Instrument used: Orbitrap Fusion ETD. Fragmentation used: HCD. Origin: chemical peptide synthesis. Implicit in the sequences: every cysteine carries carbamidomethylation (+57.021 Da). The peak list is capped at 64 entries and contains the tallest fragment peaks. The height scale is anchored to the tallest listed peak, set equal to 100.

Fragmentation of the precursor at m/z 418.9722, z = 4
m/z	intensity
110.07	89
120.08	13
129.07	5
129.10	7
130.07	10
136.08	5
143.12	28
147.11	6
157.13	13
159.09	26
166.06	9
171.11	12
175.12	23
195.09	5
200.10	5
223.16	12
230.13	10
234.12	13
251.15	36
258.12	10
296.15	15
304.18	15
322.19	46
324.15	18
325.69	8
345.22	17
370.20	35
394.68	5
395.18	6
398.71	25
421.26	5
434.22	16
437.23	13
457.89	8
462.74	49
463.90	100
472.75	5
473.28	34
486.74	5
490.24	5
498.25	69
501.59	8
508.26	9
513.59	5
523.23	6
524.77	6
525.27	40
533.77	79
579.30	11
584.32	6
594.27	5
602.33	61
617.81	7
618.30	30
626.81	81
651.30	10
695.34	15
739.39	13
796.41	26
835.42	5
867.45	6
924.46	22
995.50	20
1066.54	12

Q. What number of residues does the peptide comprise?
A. 16 amino acid residues.

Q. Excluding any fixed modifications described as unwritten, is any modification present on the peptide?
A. Nope.

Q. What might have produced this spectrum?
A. VALHWAAGAGHEQAVR 99%

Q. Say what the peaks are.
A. {"y(1)": 175.12, "y(3)": 345.22, "y(4)": 473.28, "y(5)": 602.33, "y(6)": 739.39, "y(6) 2+": 370.20, "y(7)": 796.41, "y(7) 2+": 398.71, "y(8)": 867.45, "y(8) 2+": 434.22, "y(9)": 924.46, "y(9) 2+": 462.74, "y(10)": 995.50, "y(10) 2+": 498.25, "y(11)": 1066.54, "y(11) 2+": 533.77, "y(12) 2+": 626.81, "y(13) 2+": 695.34, "y(13) 3+": 463.90, "y(14) 3+": 501.59, "y(15) 3+": 525.27, "b(2)": 171.11, "b(4)": 421.26, "y(5)-H2O": 584.32, "y(11)-H2O 2+": 524.77, "y(12)-H2O 2+": 617.81, "y(12)-NH3 2+": 618.30, "a(2)": 143.12, "AG internal": 129.07, "GH internal": 195.09, "QA internal": 200.10, "LH-CO internal": 223.16, "WA-CO internal": 230.13, "LH internal": 251.15, "WA internal": 258.12, "HW-CO internal": 296.15, "ALH internal": 322.19, "HW internal": 324.15, "HWA internal": 395.18, "LHW internal": 437.23, "ALHW internal": 508.26, "imm(H)": 110.07, "imm(W)": 159.09}

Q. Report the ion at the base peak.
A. m/z 463.90 corresponds to y(13) 3+, i.e. the last 13 residues (HWAAGAGHEQAVR), charge 3+.

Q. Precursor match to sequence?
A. The calculated m/z equals 418.9721; accordingly, the error equals +0.2 ppm.